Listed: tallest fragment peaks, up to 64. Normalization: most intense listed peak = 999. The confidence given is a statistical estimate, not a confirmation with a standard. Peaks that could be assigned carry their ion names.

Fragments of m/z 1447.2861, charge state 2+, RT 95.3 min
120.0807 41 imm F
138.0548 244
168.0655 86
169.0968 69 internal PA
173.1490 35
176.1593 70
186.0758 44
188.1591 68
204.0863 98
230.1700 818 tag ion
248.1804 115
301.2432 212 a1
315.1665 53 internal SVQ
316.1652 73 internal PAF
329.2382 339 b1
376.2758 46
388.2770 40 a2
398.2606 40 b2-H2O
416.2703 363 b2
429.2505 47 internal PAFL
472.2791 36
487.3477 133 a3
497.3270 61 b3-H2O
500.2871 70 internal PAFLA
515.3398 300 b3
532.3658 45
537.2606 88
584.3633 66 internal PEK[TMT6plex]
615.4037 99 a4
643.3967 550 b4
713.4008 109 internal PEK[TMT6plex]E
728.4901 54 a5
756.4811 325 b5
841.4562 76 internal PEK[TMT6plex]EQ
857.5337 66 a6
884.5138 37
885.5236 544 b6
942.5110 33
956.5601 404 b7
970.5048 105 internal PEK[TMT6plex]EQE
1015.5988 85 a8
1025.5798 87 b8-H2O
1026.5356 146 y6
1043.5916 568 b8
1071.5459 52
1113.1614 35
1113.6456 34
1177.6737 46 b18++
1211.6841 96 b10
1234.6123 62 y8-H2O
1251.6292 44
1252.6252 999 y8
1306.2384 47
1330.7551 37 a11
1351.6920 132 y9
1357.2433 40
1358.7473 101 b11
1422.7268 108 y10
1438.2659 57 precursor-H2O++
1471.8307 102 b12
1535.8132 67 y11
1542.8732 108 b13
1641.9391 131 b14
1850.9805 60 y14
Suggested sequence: [TMT6plex]-VSVQLEASPAFLAVPEK[TMT6plex]EQETY
Confidence: secure
Elemental formula: C126[13C]8H211N27[15N]2O41
Monoisotopic mass: 2892.5526 Da
Precursor mass error: +1.7 ppm
Matched intensity: 86%
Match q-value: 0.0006
Protein: Alpha-2-macroglobulin (A2M, Q7SIH1)
Species: Bos taurus
Measured neutral mass: 2892.558 Da
Cleavage: one end was not made by the enzyme
Stretches of unproven order: P9-A10, P15-E16, K17-E18, Q19-Y22

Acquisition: Sample source (organism): Bos taurus. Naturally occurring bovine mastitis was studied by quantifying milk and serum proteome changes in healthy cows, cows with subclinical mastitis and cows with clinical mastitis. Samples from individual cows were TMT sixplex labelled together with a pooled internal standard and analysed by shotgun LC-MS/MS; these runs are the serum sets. Recorded for this sample: material: serum. The digesting enzyme was trypsin. Analysis was carried out on Q Exactive.